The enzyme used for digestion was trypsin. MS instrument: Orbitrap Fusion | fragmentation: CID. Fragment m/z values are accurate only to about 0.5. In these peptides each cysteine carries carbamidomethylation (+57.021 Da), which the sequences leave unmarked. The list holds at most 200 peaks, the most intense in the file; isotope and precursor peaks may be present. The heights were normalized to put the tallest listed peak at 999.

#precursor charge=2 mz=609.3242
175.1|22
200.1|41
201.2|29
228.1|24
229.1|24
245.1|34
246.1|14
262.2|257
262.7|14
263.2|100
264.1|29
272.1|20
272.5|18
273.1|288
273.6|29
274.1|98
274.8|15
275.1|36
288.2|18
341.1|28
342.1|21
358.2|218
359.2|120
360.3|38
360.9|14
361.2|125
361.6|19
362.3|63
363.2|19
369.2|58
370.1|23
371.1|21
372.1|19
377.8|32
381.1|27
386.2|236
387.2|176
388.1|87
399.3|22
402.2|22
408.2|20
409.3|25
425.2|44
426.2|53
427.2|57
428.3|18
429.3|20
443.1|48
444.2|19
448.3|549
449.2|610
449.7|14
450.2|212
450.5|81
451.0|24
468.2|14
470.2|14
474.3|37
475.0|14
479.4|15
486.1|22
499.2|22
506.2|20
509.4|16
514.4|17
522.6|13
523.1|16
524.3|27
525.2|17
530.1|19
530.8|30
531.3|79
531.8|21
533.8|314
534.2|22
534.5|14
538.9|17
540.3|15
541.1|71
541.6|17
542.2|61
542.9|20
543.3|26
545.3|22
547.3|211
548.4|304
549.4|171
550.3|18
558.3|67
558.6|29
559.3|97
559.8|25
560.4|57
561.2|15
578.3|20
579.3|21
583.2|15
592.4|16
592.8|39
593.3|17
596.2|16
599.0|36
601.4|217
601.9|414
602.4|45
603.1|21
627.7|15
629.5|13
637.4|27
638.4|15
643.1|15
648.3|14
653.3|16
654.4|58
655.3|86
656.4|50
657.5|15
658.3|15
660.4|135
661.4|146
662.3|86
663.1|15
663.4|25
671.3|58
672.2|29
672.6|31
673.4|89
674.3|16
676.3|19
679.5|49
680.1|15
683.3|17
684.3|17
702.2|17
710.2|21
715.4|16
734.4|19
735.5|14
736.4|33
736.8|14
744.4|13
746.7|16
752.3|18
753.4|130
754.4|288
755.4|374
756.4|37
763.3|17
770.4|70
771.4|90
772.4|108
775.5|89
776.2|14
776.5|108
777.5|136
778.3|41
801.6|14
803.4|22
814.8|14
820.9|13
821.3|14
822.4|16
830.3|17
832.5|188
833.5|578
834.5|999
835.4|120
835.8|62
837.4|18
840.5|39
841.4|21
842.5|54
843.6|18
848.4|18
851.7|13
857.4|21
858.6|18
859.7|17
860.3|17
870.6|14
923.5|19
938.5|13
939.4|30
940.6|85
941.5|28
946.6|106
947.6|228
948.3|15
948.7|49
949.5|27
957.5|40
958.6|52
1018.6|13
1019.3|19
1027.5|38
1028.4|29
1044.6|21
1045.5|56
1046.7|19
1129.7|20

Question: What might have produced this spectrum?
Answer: TGNLGDLVSVSR - 0.99

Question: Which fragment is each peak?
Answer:
m/z 175.1: y1
m/z 262.2: y2
m/z 273.1: b3
m/z 358.2: a4
m/z 361.2: y3
m/z 369.2: b4-NH3
m/z 386.2: b4
m/z 425.2: b5-H2O
m/z 426.2: b5-NH3
m/z 448.3: y4
m/z 547.3: y5
m/z 558.3: b6
m/z 660.4: y6
m/z 671.3: b7
m/z 672.2: b7 isotope
m/z 753.4: b8-NH3
m/z 770.4: b8
m/z 775.5: y7
m/z 832.5: y8
m/z 840.5: b9-NH3
m/z 841.4: b9-NH3 isotope
m/z 857.4: b9

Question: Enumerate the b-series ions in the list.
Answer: b3, b4, b6, b7, b8 and b9.

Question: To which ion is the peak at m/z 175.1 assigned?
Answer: mz=175.1; ion=y1; description=the last residue (R), charge 1+

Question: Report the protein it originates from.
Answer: Large ribosomal subunit protein eL22 (AB1Y20_017734, A0AB34JNE2), residues 51 to 62.